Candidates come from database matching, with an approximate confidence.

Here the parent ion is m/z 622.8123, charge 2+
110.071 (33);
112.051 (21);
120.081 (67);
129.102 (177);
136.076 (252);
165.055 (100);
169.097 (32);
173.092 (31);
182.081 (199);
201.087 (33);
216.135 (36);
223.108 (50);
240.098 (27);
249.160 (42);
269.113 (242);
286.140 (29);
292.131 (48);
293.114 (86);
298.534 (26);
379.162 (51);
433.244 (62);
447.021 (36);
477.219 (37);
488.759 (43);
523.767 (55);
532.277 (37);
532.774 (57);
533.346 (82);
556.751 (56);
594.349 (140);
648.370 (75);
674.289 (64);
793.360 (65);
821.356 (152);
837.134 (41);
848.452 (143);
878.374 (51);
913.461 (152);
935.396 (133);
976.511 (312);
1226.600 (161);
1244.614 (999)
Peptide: KKYLDAEQSY
How sure: 0.99
Modified residues: none
Molecular formula: C56H85N13O19
Intensity explained: 55%
Bonds covered: 5 of 9
Source protein: Regulator of MON1-CCZ1 complex (RMC1, Q96DM3)
Protein positions: 421-430
Species: Homo sapiens
Measured neutral mass: 1243.610 Da
Peak assignments:
immonium Y 136.076
y1 182.081
y2 269.113
y3-H2O 379.162
b8++ 488.759
b9-NH3++ 523.767
b9++ 532.277
b4 533.346
b5 648.370
b7 848.452
b8 976.511
prec 1244.614

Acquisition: The sample derives from Homo sapiens. Conditions of this sample: material: primary tumor tissue (colon); clinical group: colorectal adenocarcinoma; extract: HLA class I peptides (W6/32 immunoprecipitation). Keep in mind that nobody digested this sample with a protease before measuring it. The experiment used Orbitrap Ascend as its mass spectrometer.